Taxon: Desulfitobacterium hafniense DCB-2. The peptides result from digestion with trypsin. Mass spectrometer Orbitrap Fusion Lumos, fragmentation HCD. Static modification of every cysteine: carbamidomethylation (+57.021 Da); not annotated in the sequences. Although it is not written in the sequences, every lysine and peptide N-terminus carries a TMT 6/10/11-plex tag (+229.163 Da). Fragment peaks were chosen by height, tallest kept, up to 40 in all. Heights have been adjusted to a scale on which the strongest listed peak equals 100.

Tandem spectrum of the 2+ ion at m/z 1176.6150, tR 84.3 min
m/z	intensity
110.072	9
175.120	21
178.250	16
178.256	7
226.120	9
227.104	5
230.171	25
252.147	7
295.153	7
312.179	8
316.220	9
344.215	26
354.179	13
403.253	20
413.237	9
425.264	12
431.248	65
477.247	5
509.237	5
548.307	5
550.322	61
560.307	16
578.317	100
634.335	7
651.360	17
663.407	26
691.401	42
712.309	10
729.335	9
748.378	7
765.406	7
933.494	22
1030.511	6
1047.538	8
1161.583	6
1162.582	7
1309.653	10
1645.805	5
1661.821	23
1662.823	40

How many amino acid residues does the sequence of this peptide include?
The peptide has 18 residues.

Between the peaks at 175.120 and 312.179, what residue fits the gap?
Gap of 137.059 observed, consistent with residue mass 137.059 for histidine (H).

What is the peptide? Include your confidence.
1) NSFIPQQFNNPANPEIHR [99%]

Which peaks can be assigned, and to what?
175.12 (y1 +R), 312.18 (y2 +H), 425.26 (y3 +I), 651.36 (y5 +PE), 765.41 (y6 +N), 933.49 (y8 +PA), 1047.54 (y9 +N), 1161.58 (y10 +N), 1661.82 (y14), 344.22 (b1 +N), 431.25 (b2 +S), 578.32 (b3 +F), 691.40 (b4 +I), 295.15 (y2-NH3), 634.34 (y5-NH3), 748.38 (y6-NH3), 1030.51 (y9-NH3), 413.24 (b2-H2O), 560.31 (b3-H2O), 316.22 (a1), 403.25 (a2), 550.32 (a3), 663.41 (a4), 226.12 (internal-PQ), 227.10 (internal-PE), 354.18 (internal-PQQ), 477.25 (internal-PEIH), 509.24 (internal-PANPE), 729.34 (internal-PQQFNN), 110.07 (H immonium), 230.17 (whole tag), 1162.58 (y10 iso1), 1662.82 (y14 iso1)

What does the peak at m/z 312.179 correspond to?
The m/z 312.179 peak is y2, meaning the last 2 residues (HR), charge 1+.